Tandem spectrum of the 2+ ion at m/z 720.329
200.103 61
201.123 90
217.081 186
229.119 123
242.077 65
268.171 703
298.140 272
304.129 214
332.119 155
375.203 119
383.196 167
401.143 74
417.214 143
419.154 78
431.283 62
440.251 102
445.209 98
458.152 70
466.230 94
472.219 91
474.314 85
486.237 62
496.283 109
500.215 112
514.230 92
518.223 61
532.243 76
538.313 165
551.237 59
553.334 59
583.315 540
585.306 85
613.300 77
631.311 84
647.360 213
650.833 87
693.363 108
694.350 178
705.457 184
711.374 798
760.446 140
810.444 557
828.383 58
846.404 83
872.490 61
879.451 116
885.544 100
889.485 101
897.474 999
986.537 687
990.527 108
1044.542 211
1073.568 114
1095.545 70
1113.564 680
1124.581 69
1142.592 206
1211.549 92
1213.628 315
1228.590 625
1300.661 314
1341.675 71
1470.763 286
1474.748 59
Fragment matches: y2+ 268.171, y3+ 383.196, y4+ 496.283, y5+ 583.315, y6+ 711.374, y7+ 810.444, y8+ 897.474, y9+ 1044.542, y10+ 1211.549, b2+ 229.119, y6-H2O+ 693.363, y6-NH3+ 694.350, y10-H3PO4+ 1113.564, y11-H3PO4+ 1228.590, b3-H3PO4+ 298.140, b4-H3PO4+ 445.209, b5-H3PO4+ 532.243, b6-H3PO4+ 631.311, b8-H3PO4+ 846.404, a2+ 201.123
Call: IDS[Phospho]FSVQSLDSR[Label:13C(6)] (very strong)
Modified residues: phosphorylation on S3 and a heavy SILAC label on R12; Elemental formula: C51[13C]6H93N16O25P; Matched intensity: 54%; Organism: Homo sapiens; Order taken from the database: I1-D2, S11-R12

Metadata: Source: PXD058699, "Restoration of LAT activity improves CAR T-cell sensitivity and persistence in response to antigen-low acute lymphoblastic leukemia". The sample under study is from Homo sapiens. Enzyme: trypsin. The mass spectrometer used for acquisition was Q Exactive HF-X. The peak lists were processed by MaxQuant, which moves fragments of known charge to their 1+ m/z.